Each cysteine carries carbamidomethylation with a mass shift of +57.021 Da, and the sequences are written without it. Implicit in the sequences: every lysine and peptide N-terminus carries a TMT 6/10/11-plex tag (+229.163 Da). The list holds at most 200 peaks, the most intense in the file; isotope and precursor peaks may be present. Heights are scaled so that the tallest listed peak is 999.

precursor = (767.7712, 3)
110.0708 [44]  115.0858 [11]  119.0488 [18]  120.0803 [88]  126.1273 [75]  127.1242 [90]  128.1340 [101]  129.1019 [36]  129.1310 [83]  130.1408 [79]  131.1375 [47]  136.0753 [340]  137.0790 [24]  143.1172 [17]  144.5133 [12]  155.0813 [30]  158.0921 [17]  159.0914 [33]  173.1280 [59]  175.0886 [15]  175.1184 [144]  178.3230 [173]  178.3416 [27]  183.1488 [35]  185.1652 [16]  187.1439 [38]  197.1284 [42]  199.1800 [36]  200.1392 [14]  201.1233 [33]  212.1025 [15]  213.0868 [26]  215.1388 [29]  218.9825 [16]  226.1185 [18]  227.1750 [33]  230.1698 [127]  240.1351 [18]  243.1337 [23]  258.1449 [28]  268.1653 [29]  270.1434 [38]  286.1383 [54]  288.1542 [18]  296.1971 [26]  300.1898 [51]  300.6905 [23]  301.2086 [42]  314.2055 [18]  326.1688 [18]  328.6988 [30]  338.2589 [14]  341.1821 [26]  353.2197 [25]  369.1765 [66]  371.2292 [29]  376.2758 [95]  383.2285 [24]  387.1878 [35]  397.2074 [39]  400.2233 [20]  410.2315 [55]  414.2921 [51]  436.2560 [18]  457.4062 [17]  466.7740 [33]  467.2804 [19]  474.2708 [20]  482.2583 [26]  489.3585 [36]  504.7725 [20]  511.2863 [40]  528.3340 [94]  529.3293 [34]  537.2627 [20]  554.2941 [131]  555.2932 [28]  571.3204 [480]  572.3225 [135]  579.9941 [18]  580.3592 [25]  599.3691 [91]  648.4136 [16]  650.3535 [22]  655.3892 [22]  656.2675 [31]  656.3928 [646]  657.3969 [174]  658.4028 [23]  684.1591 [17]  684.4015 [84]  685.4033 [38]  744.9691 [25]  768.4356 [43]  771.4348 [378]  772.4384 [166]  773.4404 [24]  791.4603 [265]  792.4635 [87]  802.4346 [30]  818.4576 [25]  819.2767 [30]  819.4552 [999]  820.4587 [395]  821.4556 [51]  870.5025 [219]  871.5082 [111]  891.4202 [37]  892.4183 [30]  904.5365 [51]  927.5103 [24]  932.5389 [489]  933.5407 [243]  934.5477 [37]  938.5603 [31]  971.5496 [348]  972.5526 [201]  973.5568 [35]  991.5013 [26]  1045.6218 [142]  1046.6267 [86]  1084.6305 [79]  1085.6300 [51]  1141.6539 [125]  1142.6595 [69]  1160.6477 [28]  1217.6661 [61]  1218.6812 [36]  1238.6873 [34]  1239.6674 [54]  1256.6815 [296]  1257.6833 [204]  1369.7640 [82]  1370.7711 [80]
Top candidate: ALNAGYILN(deam)GLTVSIPGLER (confident, 99%)
Calculated mass: 2300.2943 Da | Error: -1.1 ppm | Bond coverage: 17 of 19 | Species: Homo sapiens | Stretches of unproven order: G17-E19
Fragment annotation: 126.1273 (reporter) | 127.1242 (reporter) | 128.1340 (reporter) | 129.1310 (reporter) | 130.1408 (reporter) | 131.1375 (reporter) | 136.0753 (imm(Y)) | 137.0790 (imm(Y) isotope) | 155.0813 (int(PG)) | 158.0921 (y1-NH3) | 173.1280 (int(TV-CO)) | 175.1184 (y1) | 187.1439 (int(LT-CO)) | 197.1284 (int(LT-H2O)) | 199.1800 (int(IL-CO)) | 201.1233 (int(TV)) | 215.1388 (int(LT)) | 227.1750 (int(IL)) | 230.1698 (cleaved tag) | 243.1337 (int(LE)) | 268.1653 (int(IPG)) | 270.1434 (int(TVS-H2O)) | 286.1383 (int(LN(deam)G)) | 288.1542 (int(TVS)) | 296.1971 (int(LTV-H2O)) | 300.1898 (int(VSI)) | 301.2086 (b1) | 314.2055 (int(LTV)) | 371.2292 (int(GLTV)) | 387.1878 (int(N(deam)GLT)) | 397.2074 (int(PGLE)) | 414.2921 (b2) | 474.2708 (y4) | 528.3340 (b3) | 554.2941 (y5-NH3) | 555.2932 (y5-NH3 isotope) | 571.3204 (y5) | 572.3225 (y5 isotope) | 599.3691 (b4) | 656.3928 (b5) | 657.3969 (b5 isotope) | 658.4028 (b5 2nd isotope) | 684.4015 (y6) | 685.4033 (y6 isotope) | 771.4348 (y7) | 772.4384 (y7 isotope) | 773.4404 (y7 2nd isotope) | 791.4603 (a6) | 792.4635 (a6 isotope) | 802.4346 (b6-NH3) | 819.4552 (b6) | 820.4587 (b6 isotope) | 821.4556 (b6 2nd isotope) | 870.5025 (y8) | 871.5082 (y8 isotope) | 932.5389 (b7) | 933.5407 (b7 isotope) | 934.5477 (b7 2nd isotope) | 971.5496 (y9) | 972.5526 (y9 isotope) | 973.5568 (y9 2nd isotope) | 1045.6218 (b8) | 1046.6267 (b8 isotope) | 1084.6305 (y10) | 1085.6300 (y10 isotope) | 1141.6539 (y11) | 1142.6595 (y11 isotope) | 1160.6477 (b9) | 1217.6661 (b10) | 1256.6815 (y12) | 1257.6833 (y12 isotope) | 1369.7640 (y13) | 1370.7711 (y13 isotope)

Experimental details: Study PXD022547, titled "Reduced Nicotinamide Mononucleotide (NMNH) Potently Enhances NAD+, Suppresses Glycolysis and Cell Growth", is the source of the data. The sample was obtained from Homo sapiens. Recorded for this sample: material: cultured cells. enzyme=trypsin. MS2 spectra: HCD, acquired on Orbitrap Fusion Lumos.